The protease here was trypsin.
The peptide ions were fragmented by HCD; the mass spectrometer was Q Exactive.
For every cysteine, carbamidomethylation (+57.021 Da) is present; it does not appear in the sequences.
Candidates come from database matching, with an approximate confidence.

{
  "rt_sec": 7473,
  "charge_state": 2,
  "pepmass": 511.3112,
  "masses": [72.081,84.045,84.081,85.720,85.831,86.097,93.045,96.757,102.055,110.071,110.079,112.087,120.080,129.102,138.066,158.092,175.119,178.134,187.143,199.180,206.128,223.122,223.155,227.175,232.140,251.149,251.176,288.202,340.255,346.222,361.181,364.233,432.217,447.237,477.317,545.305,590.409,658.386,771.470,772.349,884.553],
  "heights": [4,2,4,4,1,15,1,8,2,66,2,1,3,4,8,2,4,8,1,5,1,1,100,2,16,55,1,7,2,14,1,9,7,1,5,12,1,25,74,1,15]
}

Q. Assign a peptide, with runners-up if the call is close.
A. HIILLAEGR - 99%

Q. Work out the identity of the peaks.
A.
* 84.045 = immonium E-H2O
* 86.097 = immonium L/I
* 102.055 = immonium E
* 110.071 = immonium H
* 112.087 = immonium R-NH3
* 158.092 = y1-NH3+
* 175.119 = y1+
* 199.180 = int II-CO
* 223.155 = a2+
* 227.175 = int II
* 232.140 = y2+
* 251.149 = b2+
* 346.222 = b3-H2O+
* 361.181 = y3+
* 364.233 = b3+
* 432.217 = y4+
* 477.317 = b4+
* 545.305 = y5+
* 658.386 = y6+
* 771.470 = y7+
* 884.553 = y8+

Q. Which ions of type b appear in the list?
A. b2, b3 and b4.

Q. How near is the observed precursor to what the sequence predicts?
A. m/z calculated: 511.3113. Resulting error: -0.2 ppm.